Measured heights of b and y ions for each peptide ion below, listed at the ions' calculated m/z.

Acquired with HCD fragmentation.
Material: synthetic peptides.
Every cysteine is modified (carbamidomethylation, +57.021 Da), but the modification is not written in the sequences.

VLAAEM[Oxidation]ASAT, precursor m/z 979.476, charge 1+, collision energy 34
120.066 | 3 "y1+"
191.103 | 4 "y2+"
213.160 | 75 "b2+"
278.135 | 2 "y3+"
284.197 | 100 "b3+"
349.172 | 4 "y4+"
355.234 | 36 "b4+"
484.277 | 35 "b5+"
496.207 | 10 "y5+"
625.250 | 2 "y6+"
631.312 | 24 "b6+"
702.349 | 10 "b7+"
789.381 | 5 "b8+"
860.418 | 1 "b9+"

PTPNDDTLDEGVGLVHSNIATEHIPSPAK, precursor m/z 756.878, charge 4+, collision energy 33
147.113 | 22 "y1+"
199.108 | 37 "b2+"
218.150 | 6 "y2+"
315.203 | 31 "y3+"
375.219 | 9 "y7++"
402.235 | 8 "y4+"
410.203 | 3 "b4+"
490.264 | 3 "y9++"
499.287 | 100 "y5+"
501.263 | 10 "y14+++"
525.783 | 4 "y10++"
534.286 | 5 "y15+++"
571.981 | 3 "y16+++"
590.988 | 14 "y17+++"
612.372 | 18 "y6+"
624.011 | 7 "y18+++"
639.346 | 4 "y12++"
640.257 | 5 "b6+"
643.018 | 4 "y19+++"
682.862 | 12 "y13++"
724.375 | 8 "y21+++"
741.305 | 4 "b7+"
749.430 | 11 "y7+"
751.392 | 43 "y14++"
800.926 | 14 "y15++"
854.389 | 7 "b8+"
857.468 | 7 "y16++"
878.473 | 5 "y8+"
885.979 | 38 "y17++"
931.432 | 7 "b18++"
935.513 | 9 "y18++"
942.802 | 26 "y27+++"
964.023 | 22 "y19++"
969.416 | 5 "b9+"
976.484 | 8 "y28+++"
979.521 | 11 "y9+"
1028.545 | 9 "y20++"
1050.558 | 13 "y10+"
1086.058 | 21 "y21++"
1142.600 | 9 "y22++"
1155.480 | 8 "b11+"
1277.685 | 4 "y12+"
1364.717 | 10 "y13+"
1501.776 | 4 "y14+"

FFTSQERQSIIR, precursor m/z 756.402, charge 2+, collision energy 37
175.119 | 100 "y1+"
288.203 | 13 "y2+"
295.144 | 43 "b2+"
386.743 | 28 "y6++"
396.192 | 9 "b3+"
401.287 | 5 "y3+"
451.264 | 3 "y7++"
488.319 | 16 "y4+"
515.294 | 4 "y8++"
556.262 | 2 "b9++"
558.810 | 6 "y9++"
609.333 | 9 "y10++"
616.378 | 20 "y5+"
682.868 | 6 "y11++"
740.325 | 2 "b6+"
772.479 | 2 "y6+"
896.426 | 7 "b7+"
1111.517 | 10 "b9+"
1224.601 | 15 "b10+"
1337.685 | 12 "b11+"

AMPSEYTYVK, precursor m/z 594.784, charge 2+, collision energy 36
147.113 | 39 "y1+"
203.085 | 15 "b2+"
246.181 | 20 "y2+"
409.245 | 26 "y3+"
493.745 | 40 "y8++"
510.292 | 24 "y4+"
673.356 | 29 "y5+"
802.398 | 33 "y6+"
889.430 | 100 "y7+"
986.483 | 52 "y8+"

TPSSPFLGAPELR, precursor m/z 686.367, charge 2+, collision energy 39
175.119 | 98 "y1+"
199.108 | 77 "b2+"
286.140 | 23 "b3+"
288.203 | 50 "y2+"
373.172 | 10 "b4+"
500.285 | 6 "y9++"
514.298 | 31 "y4+"
585.336 | 13 "y5+"
642.357 | 84 "y6+"
755.441 | 54 "y7+"
902.509 | 32 "y8+"
999.562 | 100 "y9+"
1086.594 | 24 "y10+"
1173.626 | 28 "y11+"

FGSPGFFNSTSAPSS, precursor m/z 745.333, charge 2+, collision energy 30
106.050 | 1 "y1+"
193.082 | 7 "y2+"
205.097 | 8 "b2+"
290.135 | 100 "y3+"
292.129 | 7 "b3+"
361.172 | 7 "y4+"
389.182 | 1 "b4+"
446.203 | 2 "b5+"
549.251 | 1 "y6+"
593.272 | 4 "b6+"
636.284 | 1 "y7+"
740.340 | 3 "b7+"
854.383 | 2 "b8+"
1042.463 | 1 "b10+"
1129.495 | 1 "b11+"
1198.537 | 2 "y12+"
1200.532 | 5 "b12+"

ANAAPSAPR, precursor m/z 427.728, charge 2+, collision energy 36
175.119 | 5 "y1+"
186.087 | 57 "b2+"
257.124 | 43 "b3+"
264.150 | 13 "y5++"
272.172 | 8 "y2+"
328.162 | 1 "b4+"
343.209 | 4 "y3+"
430.241 | 12 "y4+"
527.294 | 100 "y5+"
598.331 | 17 "y6+"
669.368 | 17 "y7+"
783.411 | 1 "y8+"

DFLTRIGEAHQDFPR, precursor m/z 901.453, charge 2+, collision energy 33
175.119 | 30 "y1+"
263.103 | 16 "b2+"
272.172 | 12 "y2+"
376.187 | 6 "b3+"
419.240 | 88 "y3+"
633.336 | 6 "b5+"
663.339 | 8 "y11++"
692.336 | 21 "b12++"
765.870 | 7 "b13++"
770.405 | 5 "y13++"
799.385 | 8 "y6+"
843.939 | 100 "y14++"
870.422 | 17 "y7+"
932.484 | 8 "b8+"
1056.486 | 17 "y9+"
1169.570 | 12 "y10+"
1268.638 | 18 "b11+"
1383.665 | 63 "b12+"
1627.786 | 7 "b14+"